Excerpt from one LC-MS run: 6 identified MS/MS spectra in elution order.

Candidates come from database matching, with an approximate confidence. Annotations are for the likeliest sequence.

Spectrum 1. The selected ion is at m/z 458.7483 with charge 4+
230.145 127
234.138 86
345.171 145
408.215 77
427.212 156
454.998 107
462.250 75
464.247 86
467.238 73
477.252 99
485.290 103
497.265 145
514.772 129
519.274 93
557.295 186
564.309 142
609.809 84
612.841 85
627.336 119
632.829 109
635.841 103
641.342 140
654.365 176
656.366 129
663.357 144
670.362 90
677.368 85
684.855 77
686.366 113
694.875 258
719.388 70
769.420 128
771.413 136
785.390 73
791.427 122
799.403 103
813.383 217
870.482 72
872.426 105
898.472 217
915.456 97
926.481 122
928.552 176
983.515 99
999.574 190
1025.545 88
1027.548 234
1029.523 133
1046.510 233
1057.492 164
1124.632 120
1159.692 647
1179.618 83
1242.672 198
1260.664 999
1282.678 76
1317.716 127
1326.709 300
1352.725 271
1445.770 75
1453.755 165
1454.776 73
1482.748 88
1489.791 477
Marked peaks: y4 = 462.25; y10 = 1046.51; y12 = 1260.66; y13^2 = 694.88; y14 = 1489.79; y14^3 = 497.27; b11 = 1242.67; y3-18 = 345.17; y9-17 = 915.46; y13-17^2 = 686.37; b4-17 = 427.21; b6-17 = 656.37; b11-18^2 = 612.84; b12-17 = 1282.68; b12-18^2 = 641.34; b13-18 = 1352.73; b13-17^2 = 677.37; b15-17^2 = 791.43
Top candidate: QTITKTINREGGAVESK - highly likely

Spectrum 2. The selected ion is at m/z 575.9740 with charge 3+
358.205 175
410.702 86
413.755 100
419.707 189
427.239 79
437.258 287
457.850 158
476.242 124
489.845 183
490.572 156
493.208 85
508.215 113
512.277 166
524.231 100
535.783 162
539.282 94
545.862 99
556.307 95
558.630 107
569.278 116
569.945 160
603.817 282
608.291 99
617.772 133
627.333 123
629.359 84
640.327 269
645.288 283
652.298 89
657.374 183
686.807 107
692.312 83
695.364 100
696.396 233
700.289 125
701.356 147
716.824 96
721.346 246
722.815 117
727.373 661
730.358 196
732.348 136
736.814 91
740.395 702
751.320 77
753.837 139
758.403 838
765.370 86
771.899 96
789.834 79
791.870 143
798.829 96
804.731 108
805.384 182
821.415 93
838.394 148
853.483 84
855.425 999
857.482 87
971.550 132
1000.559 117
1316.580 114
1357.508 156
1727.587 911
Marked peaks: y5 = 539.28; y6 = 640.33; y7 = 727.37; y8 = 855.43; b4 = 358.21; b8 = 758.40; y8-17 = 838.39; y8-17^2 = 419.71; y9-17^2 = 476.24; b8-18 = 740.40; b9-18 = 853.48; b9-18^2 = 427.24
Top candidate: TGKAAEVTIQSTGTFSK - highly likely

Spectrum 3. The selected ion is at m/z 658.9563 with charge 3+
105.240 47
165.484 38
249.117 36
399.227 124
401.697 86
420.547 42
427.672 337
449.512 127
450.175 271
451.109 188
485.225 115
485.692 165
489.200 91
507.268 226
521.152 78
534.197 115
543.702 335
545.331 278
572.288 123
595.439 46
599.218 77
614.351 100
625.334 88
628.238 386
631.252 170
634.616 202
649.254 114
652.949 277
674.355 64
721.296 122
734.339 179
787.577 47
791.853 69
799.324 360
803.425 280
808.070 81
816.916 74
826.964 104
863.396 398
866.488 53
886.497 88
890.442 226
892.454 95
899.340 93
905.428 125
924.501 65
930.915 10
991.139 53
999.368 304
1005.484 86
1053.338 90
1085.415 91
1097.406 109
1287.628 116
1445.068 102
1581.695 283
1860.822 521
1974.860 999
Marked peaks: y5 = 545.33; y7 = 803.43; y8 = 890.44; y9 = 1005.48; b7 = 899.34; b7^2 = 450.18; b8^2 = 485.69; b9 = 1085.42; b9-18^2 = 534.20; prec-18^3 = 652.95; prec = 1974.86
Top candidate: SYKM(ox)EDEADSEEGLDLK - highly likely

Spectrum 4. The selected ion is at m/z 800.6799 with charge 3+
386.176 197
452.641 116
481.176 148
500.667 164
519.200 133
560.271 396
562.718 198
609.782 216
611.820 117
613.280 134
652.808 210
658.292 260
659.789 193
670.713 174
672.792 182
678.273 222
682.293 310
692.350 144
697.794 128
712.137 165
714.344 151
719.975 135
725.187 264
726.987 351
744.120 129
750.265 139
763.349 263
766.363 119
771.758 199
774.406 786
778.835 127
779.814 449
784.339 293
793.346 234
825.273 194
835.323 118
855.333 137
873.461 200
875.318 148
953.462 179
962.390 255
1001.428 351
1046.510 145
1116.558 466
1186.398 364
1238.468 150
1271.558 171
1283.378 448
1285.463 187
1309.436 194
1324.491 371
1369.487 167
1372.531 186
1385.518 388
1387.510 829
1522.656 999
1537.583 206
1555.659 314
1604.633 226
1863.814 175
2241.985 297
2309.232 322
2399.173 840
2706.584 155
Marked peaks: y4 = 560.27; y6 = 774.41; y7 = 873.46; y9 = 1116.56; y20 = 2241.99; b6 = 519.20; y12-18^2 = 692.35; y13-17^2 = 766.36; y16-18 = 1863.81
Top candidate: SASGESGEM(ox)M(ox)EGVDQVTLYSYK - highly likely

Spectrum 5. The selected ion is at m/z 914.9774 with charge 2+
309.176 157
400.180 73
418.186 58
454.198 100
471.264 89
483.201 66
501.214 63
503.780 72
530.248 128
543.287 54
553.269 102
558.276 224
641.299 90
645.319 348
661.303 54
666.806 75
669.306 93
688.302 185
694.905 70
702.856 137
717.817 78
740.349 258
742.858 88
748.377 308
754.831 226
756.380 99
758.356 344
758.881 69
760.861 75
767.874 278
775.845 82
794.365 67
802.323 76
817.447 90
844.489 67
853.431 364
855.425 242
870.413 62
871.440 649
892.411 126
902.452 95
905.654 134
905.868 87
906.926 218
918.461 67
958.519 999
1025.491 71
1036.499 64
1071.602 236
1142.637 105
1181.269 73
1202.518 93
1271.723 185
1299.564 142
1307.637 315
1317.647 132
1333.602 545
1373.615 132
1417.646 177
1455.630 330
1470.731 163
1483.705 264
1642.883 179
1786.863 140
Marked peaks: y8 = 748.38; y10 = 958.52; y11 = 1071.60; y12 = 1142.64; b5 = 558.28; b7 = 758.36; b8 = 871.44; b6-18 = 669.31; b7-18 = 740.35; b8-18 = 853.43
Top candidate: SVELEEALPLTTAEGAAK - highly likely

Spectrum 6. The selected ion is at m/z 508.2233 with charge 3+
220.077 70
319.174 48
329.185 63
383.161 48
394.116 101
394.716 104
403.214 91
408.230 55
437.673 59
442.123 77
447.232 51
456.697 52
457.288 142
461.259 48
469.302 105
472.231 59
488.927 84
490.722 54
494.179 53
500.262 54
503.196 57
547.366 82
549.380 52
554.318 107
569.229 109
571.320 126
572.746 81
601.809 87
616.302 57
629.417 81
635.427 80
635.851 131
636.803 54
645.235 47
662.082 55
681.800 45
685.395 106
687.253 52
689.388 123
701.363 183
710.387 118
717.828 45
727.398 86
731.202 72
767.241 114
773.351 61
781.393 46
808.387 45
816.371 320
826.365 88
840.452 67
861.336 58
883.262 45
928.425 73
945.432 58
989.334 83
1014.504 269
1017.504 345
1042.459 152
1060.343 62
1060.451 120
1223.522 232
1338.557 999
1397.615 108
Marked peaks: y4 = 457.29; y6 = 701.36; y7 = 816.37; y8 = 945.43; y9 = 1060.45; y10 = 1223.52; y11 = 1338.56; y9-18 = 1042.46
Top candidate: AIDYDEDEDGRPK - almost certain

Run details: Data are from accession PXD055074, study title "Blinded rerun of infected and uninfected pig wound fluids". organism=Sus scrofa domesticus. Conditions of this sample: material: wound fluid from dressing; time: 24 hours post infection (day 1); extract: endogenous peptides (30 kDa filtrate). Digestion protease: trypsin. What were the spectra measured on? timsTOF HT.